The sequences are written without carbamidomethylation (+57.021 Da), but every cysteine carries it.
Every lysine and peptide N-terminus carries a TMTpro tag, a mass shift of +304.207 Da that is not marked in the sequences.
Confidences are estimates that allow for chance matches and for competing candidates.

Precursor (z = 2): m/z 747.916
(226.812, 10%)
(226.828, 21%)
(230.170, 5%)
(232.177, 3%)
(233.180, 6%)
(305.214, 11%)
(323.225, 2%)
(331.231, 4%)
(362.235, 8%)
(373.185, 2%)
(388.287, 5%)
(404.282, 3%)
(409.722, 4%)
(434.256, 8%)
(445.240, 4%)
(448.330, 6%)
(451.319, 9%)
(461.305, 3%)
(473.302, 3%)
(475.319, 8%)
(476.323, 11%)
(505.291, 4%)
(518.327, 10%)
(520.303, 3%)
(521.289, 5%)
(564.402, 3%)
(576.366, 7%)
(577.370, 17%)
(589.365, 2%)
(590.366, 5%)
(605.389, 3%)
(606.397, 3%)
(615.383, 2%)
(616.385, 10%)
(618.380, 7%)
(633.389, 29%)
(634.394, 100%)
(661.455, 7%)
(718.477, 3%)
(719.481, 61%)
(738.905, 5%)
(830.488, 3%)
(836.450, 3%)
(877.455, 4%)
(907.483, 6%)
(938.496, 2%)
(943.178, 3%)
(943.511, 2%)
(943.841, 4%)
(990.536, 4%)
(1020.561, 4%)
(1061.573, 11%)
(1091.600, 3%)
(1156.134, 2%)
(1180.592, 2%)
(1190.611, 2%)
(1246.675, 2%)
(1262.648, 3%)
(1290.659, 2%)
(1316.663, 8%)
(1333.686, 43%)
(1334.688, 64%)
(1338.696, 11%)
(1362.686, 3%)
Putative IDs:
  EALMSALAQTR, 90%
Chemical formula: C57[13C]7H112N16[15N]2O20S; Monoisotopic mass: 1493.8197 Da; Matched intensity: 11%; Bonds covered: 7 of 10; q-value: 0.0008; Measured neutral mass: 1493.817 Da
Assignments:
305.21: cleaved tag
434.26: b1
505.29: b2
618.38: b3
738.91: precursor-H2O²⁺
836.45: b5
877.46: y8
907.48: b6
990.54: y9
1020.56: b7
1061.57: y10
1091.60: b8

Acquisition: The digest was prepared with trypsin. Instrument: Orbitrap Fusion Lumos.